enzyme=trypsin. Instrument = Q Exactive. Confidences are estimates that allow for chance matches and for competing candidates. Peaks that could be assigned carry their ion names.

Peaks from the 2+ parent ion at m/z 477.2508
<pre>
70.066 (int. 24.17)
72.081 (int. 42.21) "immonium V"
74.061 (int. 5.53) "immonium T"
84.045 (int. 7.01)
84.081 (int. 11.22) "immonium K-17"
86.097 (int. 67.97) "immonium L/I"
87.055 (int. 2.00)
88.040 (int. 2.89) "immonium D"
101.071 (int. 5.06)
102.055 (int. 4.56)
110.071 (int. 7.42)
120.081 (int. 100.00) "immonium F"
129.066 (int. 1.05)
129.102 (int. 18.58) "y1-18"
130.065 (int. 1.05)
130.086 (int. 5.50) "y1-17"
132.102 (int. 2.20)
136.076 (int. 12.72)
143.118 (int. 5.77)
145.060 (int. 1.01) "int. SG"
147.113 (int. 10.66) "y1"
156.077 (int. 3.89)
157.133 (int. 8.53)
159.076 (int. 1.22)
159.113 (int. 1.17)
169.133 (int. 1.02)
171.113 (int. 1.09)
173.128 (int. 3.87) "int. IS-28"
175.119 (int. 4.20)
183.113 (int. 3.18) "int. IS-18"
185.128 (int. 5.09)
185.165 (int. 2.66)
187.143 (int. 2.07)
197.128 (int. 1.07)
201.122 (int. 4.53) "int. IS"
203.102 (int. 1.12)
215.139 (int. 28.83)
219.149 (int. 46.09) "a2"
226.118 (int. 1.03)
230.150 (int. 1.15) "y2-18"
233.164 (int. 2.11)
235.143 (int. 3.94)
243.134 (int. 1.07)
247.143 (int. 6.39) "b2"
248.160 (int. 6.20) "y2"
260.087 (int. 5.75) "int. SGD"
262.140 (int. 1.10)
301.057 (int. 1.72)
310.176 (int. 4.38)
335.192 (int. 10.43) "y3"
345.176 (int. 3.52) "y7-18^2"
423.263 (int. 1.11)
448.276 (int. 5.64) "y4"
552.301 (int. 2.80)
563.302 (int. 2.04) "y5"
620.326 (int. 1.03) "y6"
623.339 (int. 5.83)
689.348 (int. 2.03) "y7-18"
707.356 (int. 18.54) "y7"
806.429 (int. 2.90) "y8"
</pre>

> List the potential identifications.
FVSGDISTK
Est. probability: 0.99

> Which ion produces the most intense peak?
That's immonium F at m/z 120.081, in other words the immonium ion of phenylalanine.

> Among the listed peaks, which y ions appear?
y1, y2, y3, y4, y5, y6, y7 and y8.

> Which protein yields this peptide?
Propionyl-CoA carboxylase alpha chain, mitochondrial (pcca, Q6DGE2), residues 475 to 483.

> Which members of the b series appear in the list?
b2.